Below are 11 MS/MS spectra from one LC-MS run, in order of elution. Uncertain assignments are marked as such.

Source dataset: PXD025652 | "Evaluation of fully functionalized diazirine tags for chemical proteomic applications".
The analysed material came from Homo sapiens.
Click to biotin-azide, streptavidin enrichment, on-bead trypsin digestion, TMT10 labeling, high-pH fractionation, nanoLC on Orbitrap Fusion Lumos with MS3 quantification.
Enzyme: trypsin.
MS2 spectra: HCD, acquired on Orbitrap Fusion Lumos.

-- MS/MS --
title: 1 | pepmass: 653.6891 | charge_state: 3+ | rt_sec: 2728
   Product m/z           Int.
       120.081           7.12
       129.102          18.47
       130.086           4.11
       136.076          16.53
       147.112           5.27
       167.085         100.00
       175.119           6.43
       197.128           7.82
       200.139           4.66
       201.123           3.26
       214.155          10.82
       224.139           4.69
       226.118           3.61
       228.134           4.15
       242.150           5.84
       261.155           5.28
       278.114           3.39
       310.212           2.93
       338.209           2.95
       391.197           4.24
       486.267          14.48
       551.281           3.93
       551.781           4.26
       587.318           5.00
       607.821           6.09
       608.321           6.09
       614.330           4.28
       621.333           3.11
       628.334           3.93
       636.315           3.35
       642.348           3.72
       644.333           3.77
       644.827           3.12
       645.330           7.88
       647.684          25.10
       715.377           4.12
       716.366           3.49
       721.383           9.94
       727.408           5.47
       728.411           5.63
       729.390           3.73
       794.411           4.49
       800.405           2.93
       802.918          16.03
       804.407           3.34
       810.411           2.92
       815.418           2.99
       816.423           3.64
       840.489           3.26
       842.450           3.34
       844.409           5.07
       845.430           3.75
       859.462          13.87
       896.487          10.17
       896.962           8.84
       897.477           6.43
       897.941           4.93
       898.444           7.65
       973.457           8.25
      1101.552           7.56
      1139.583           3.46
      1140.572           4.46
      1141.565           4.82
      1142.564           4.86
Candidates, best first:
#1 QLIYNLLKEEQTPQNK, almost certain
Elemental formula: C87H143N23O28
Taxon: Homo sapiens
Peaks accounted for: 129.102 [y1-H2O], 130.086 [y1-NH3], 136.076 [immonium Y], 147.112 [y1], 200.139 [internal NL-CO], 214.155 [a2], 224.139 [b2-H2O], 226.118 [internal PQ], 228.134 [internal NL], 242.150 [b2], 261.155 [y2], 278.114 [internal YN], 338.209 [b3-NH3], 391.197 [internal IYN], 486.267 [y4], 551.281 [y9(2+)], 551.781 [y9(2+) 13C], 587.318 [y5], 607.821 [y10(2+)], 608.321 [y10(2+) 13C], 614.330 [b5-H2O], 647.684 [prec-H2O(3+)], 715.377 [y6], 721.383 [y12(2+)], 727.408 [b6-H2O], 794.411 [y13-NH3(2+)], 802.918 [y13(2+)], 840.489 [b7-H2O], 844.409 [y7], 859.462 [y14(2+)], 973.457 [y8], 1101.552 [y9]

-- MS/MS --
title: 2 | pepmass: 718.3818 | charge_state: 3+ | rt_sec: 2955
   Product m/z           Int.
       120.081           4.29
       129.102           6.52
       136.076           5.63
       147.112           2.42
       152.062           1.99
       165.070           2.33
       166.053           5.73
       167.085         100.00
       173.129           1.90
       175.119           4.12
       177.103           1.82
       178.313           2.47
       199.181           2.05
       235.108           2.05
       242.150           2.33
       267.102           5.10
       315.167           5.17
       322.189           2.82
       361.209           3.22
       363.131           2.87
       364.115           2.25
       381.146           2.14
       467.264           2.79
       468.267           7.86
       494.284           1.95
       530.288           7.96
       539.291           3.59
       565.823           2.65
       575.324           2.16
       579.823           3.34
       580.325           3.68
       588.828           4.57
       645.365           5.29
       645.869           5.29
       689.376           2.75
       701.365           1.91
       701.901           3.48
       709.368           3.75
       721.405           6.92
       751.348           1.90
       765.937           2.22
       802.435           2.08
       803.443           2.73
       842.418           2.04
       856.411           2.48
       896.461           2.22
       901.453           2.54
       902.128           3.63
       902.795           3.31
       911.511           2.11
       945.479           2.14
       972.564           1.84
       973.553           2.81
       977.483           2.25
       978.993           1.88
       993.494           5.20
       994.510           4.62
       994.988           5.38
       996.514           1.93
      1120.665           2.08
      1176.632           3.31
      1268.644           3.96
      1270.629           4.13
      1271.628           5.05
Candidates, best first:
#1 LRSHINPTGTVLLQLENTM[Oxidation], almost certain
Elemental formula: C92H157N27O30S
Taxon: Homo sapiens
Peaks accounted for: 166.053 [y1], 267.102 [y2], 361.209 [b6(2+)], 363.131 [y3-H2O], 364.115 [y3-NH3], 381.146 [y3], 494.284 [b4], 530.288 [b10-H2O(2+)], 539.291 [b10(2+)], 579.823 [b11-H2O(2+)], 580.325 [b11-NH3(2+)], 588.828 [b11(2+)], 645.365 [b12(2+)], 645.869 [b12(2+) 13C], 701.901 [b13(2+)], 721.405 [b6], 765.937 [b14(2+)], 977.483 [y8], 1176.632 [b11]

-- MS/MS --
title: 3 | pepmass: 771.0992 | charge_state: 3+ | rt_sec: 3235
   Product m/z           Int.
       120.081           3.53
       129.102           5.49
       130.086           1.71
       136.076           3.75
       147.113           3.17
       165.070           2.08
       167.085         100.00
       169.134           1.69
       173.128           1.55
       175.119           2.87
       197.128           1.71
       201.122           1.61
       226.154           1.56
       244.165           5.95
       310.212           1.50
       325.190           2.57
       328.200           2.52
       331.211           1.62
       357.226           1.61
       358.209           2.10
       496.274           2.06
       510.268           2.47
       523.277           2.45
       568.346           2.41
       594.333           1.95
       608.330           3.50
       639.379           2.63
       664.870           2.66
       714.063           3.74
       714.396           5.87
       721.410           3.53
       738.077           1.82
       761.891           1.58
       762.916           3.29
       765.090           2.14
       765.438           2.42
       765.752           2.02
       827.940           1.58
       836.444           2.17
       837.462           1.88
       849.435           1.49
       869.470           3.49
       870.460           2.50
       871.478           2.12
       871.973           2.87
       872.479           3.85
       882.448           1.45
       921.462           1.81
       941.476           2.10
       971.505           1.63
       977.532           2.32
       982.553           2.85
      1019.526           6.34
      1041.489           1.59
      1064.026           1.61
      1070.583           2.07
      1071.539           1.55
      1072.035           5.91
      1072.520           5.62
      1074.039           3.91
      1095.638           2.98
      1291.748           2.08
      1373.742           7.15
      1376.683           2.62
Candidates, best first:
#1 AVAAESHFLRVFLFFRPFR via the M+1 peak, less likely
#2 GAIVHYTILNNHVYRRSLGK, less likely
More than one peptide fits the precursor and some of the fragments.
Peaks accounted for for the leading candidate: 120.081 [immonium F], 175.119 [y1], 664.870 [b12(2+)], 714.063 [y17(3+)], 714.396 [y17(3+) 13C], 721.410 [b13(2+)], 765.090 [prec-NH3(3+)], 869.470 [y6], 982.553 [y7], 1070.583 [y17(2+)]

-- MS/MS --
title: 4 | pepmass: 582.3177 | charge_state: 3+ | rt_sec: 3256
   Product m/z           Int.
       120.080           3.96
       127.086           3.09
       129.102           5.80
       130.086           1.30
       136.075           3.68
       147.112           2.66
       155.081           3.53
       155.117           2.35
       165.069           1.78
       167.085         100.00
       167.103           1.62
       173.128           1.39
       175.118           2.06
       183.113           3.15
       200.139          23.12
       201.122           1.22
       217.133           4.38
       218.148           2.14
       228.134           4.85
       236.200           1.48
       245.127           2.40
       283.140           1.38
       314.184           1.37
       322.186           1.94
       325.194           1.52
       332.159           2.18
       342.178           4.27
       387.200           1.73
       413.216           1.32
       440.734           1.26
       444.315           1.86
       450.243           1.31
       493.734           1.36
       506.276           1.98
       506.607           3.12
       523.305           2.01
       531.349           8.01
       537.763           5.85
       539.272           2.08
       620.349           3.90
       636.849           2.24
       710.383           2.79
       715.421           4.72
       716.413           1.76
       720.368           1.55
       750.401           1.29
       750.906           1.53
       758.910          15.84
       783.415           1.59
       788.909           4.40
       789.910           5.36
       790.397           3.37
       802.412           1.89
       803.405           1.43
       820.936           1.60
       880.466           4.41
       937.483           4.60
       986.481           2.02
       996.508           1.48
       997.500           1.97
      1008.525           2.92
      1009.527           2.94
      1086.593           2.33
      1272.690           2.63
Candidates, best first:
#1 GIGWLALRSPQMESAK via the M+1 peak, about even
Peaks accounted for: 129.102 [y1-H2O], 130.086 [y1-NH3], 147.112 [y1], 200.139 [a3], 201.122 [y2-NH3], 218.148 [y2], 228.134 [b3], 283.140 [y5(2+)], 720.368 [b13(2+)], 750.401 [y13-NH3(2+)], 750.906 [y13-NH3(2+) 13C], 758.910 [y13(2+)], 790.397 [b15-H2O(2+)]

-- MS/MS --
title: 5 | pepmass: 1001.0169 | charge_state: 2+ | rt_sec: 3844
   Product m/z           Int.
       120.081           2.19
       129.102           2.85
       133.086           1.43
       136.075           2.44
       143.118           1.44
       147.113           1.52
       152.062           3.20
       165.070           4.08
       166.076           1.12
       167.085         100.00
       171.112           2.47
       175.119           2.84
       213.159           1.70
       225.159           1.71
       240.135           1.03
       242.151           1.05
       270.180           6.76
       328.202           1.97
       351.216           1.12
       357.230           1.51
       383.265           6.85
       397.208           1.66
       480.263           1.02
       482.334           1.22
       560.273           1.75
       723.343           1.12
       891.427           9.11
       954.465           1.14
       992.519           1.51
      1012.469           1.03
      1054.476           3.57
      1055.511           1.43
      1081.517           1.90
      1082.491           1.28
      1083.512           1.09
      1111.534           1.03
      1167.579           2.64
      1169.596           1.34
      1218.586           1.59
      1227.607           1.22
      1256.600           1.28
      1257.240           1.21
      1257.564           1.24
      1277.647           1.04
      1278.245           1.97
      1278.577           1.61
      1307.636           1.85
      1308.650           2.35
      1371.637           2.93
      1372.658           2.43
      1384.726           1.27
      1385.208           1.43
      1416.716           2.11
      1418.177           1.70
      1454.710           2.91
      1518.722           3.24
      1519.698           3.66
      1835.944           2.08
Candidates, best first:
#1 AVVLVFGM[Oxidation]LYPAYYSYK via the M+1 peak, almost certain
Elemental formula: C99H142N18O24S
Taxon: Homo sapiens
Peaks accounted for: 120.081 [immonium F], 129.102 [y1-H2O], 136.075 [immonium Y], 143.118 [a2], 147.113 [y1], 171.112 [b2], 270.180 [b3], 383.265 [b4], 397.208 [y3], 482.334 [b5], 560.273 [y4], 723.343 [y5], 891.427 [y7], 1054.476 [y8], 1167.579 [y9], 1307.636 [y11-CH4SO], 1308.650 [y11-CH4SO 13C], 1371.637 [y11], 1518.722 [y12], 1835.944 [b16-H2O]

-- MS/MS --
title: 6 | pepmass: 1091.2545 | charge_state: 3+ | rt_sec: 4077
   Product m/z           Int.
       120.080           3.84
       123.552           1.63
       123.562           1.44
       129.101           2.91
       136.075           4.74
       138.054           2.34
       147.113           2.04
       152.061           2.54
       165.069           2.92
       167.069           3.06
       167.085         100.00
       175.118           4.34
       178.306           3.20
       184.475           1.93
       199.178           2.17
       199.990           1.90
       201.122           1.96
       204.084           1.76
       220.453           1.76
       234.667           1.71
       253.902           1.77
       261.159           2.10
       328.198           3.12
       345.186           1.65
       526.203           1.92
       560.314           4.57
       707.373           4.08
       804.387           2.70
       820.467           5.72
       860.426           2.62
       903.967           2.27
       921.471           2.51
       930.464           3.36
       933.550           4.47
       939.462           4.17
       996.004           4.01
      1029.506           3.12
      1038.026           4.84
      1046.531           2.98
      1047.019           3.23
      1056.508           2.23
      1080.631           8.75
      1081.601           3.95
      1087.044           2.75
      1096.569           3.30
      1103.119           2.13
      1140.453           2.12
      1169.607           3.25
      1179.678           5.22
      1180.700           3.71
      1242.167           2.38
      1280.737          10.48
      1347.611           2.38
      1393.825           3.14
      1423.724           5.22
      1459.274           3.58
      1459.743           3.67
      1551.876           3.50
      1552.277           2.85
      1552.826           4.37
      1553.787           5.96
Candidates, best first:
#1 LLQAATNYHNGHTGQLSAITVFLLFGGSLAR via the M+1 peak, highly likely
Elemental formula: C148H232N42O42
Taxon: Homo sapiens
Peaks accounted for: 120.080 [immonium F], 136.075 [immonium Y], 175.118 [y1], 199.178 [a2], 345.186 [y7-H2O(2+)], 560.314 [y6], 707.373 [y7], 820.467 [y8], 860.426 [b16(2+)], 930.464 [b18-H2O(2+)], 933.550 [y9], 939.462 [b18(2+)], 996.004 [b19(2+)], 1038.026 [b20-NH3(2+)], 1046.531 [b20(2+)], 1080.631 [y10], 1087.044 [b21-H2O(2+)], 1169.607 [b22(2+)], 1179.678 [y11], 1280.737 [y12], 1393.825 [y13], 1551.876 [y15]

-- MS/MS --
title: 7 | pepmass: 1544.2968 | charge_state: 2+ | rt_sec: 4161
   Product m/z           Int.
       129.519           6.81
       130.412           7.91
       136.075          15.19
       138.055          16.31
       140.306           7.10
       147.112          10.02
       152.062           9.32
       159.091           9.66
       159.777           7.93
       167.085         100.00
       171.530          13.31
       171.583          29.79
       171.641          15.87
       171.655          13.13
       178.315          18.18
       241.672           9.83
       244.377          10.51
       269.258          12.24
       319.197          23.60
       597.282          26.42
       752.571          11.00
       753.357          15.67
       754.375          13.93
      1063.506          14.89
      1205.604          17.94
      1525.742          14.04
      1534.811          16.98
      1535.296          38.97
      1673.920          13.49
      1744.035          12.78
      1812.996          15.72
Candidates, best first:
#1 GLYQGFSVSVQGIIIYRAAYFGVYDTAK via the M+1 peak, about even
Peaks accounted for: 136.075 [immonium Y], 147.112 [y1], 319.197 [y3], 597.282 [y5], 753.357 [b7], 1063.506 [y9], 1534.811 [prec-H2O(2+)], 1535.296 [prec-NH3(2+)]

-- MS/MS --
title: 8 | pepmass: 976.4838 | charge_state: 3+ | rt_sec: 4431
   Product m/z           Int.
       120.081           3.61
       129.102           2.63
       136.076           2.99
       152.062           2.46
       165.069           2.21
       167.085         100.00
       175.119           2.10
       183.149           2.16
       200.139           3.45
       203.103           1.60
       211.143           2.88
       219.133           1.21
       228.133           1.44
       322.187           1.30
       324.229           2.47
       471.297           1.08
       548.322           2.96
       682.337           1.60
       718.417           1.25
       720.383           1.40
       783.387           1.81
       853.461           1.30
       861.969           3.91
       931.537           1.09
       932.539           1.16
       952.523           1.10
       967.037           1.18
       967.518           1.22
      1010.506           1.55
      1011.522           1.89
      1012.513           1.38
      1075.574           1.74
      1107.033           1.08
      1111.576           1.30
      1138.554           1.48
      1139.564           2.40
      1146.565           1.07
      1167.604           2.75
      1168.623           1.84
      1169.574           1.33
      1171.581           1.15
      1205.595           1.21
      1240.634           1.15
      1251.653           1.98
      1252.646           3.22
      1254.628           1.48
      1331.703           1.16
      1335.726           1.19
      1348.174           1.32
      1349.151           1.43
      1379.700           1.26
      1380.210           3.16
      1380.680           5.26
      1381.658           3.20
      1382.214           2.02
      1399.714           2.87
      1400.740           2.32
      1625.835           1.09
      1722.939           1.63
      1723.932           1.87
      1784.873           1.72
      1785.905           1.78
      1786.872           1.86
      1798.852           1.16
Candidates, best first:
#1 KAQHLATDVGYKTAEHHFTALPTDM[Oxidation]K via the M+1 peak, about even
#2 KAQ[Deamidated]HLATDVGYKTAEHHFTALPTDM[Oxidation]K, less likely
The 1 Da shift has two readings: isotope or deamidation.
Peaks accounted for for the leading candidate: 120.081 [immonium F], 129.102 [y1-H2O], 136.076 [immonium Y], 200.139 [b2], 1139.564 [y20(2+)], 1381.658 [b25-H2O(2+)]

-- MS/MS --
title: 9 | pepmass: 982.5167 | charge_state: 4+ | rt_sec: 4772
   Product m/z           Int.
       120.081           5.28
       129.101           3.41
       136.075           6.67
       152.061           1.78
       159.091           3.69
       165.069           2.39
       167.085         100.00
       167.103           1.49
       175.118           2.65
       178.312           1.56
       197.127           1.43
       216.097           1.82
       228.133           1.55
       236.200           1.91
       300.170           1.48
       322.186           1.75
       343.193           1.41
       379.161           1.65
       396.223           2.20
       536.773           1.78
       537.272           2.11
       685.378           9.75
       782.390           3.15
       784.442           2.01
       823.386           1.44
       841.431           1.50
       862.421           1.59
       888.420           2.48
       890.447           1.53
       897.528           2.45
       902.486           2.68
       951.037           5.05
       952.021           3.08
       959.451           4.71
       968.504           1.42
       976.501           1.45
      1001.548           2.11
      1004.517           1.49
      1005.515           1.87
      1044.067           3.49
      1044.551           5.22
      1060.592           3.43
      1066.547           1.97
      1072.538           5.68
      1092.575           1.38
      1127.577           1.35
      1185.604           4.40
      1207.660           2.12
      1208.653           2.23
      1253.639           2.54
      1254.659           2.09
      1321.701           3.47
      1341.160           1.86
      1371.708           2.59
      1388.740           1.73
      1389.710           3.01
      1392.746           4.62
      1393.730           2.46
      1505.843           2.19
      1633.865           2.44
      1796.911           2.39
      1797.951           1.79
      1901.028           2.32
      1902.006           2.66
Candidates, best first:
#1 LQRDYPDALITNYYLWPAVQLANFYLVPLHYR via the M+1 peak, highly likely
Elemental formula: C189H273N45O47
Taxon: Homo sapiens
Peaks accounted for: 120.081 [immonium F], 136.075 [immonium Y], 159.091 [immonium W], 175.118 [y1], 343.193 [y5(2+)], 379.161 [internal TNY], 396.223 [internal PAVQ], 536.773 [b9(2+)], 537.272 [b9(2+) 13C], 685.378 [y5], 782.390 [b13(2+)], 784.442 [y6], 888.420 [b7], 897.528 [y7], 902.486 [y15(2+)], 951.037 [y16(2+)], 959.451 [b8], 1004.517 [b16-H2O(2+)], 1044.067 [y17(2+)], 1044.551 [a9], 1060.592 [y8], 1072.538 [b9], 1185.604 [b10], 1207.660 [y9], 1208.653 [y9 13C], 1321.701 [y10], 1392.746 [y11], 1505.843 [y12], 1633.865 [y13], 1901.028 [y16]

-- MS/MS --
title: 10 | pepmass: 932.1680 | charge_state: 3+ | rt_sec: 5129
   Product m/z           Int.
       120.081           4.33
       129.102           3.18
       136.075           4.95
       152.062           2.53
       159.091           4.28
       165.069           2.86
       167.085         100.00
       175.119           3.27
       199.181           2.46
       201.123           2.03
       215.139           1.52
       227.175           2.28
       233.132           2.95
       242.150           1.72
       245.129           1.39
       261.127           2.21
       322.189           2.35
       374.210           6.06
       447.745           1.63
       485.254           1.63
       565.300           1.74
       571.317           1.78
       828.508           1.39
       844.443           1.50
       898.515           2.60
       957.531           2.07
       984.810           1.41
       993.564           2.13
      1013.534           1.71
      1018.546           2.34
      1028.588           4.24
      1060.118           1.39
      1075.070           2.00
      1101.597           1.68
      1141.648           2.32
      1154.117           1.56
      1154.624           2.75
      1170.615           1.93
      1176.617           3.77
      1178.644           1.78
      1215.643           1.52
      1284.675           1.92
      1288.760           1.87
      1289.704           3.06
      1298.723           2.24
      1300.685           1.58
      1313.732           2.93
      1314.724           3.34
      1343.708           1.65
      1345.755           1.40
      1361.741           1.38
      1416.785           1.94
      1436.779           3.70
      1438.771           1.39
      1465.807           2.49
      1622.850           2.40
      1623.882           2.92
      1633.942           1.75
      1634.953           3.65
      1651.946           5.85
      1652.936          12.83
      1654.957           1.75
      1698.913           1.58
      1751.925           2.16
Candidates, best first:
#1 IIM[Oxidation]IGTLTALQWFIYDSVKVYFR via the M+1 peak, almost certain
Elemental formula: C135H205N29O33S
Taxon: Homo sapiens
Peaks accounted for: 120.081 [immonium F], 136.075 [immonium Y], 159.091 [immonium W], 175.119 [y1], 199.181 [a2], 227.175 [b2], 322.189 [y2], 374.210 [b3], 485.254 [y3], 898.515 [y7], 1013.534 [y8], 1018.546 [y16(2+)], 1075.070 [y17(2+)], 1154.117 [y19(2+)], 1154.624 [y19(2+) 13C], 1176.617 [y9], 1289.704 [y10], 1436.779 [y11], 1622.850 [y12]

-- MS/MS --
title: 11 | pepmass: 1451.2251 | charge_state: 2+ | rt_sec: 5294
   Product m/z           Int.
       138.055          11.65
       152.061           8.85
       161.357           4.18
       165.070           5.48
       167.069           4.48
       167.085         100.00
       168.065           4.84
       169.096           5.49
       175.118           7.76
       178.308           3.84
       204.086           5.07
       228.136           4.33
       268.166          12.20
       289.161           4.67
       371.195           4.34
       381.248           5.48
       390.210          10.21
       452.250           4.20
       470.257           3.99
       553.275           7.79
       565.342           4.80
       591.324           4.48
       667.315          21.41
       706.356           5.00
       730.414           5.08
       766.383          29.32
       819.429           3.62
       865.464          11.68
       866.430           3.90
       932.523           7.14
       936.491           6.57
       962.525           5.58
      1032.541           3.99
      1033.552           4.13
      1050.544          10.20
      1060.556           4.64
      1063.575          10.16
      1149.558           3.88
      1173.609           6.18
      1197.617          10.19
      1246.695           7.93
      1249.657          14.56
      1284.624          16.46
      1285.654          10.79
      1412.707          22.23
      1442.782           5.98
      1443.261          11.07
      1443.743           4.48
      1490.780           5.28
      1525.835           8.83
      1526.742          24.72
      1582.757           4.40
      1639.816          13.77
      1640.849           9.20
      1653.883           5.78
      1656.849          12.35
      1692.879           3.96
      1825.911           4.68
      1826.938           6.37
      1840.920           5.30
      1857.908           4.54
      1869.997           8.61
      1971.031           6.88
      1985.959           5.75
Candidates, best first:
#1 TMPAVIFWQWVNQSFNALVNYTNR via the M+2 peak, highly likely
Elemental formula: C135H195N35O35S
Taxon: Homo sapiens
Peaks accounted for: 175.118 [y1], 289.161 [y2], 390.210 [y3], 553.275 [y4], 667.315 [y5], 766.383 [y6], 1285.654 [y21(2+)], 1639.816 [y14], 1825.911 [y15]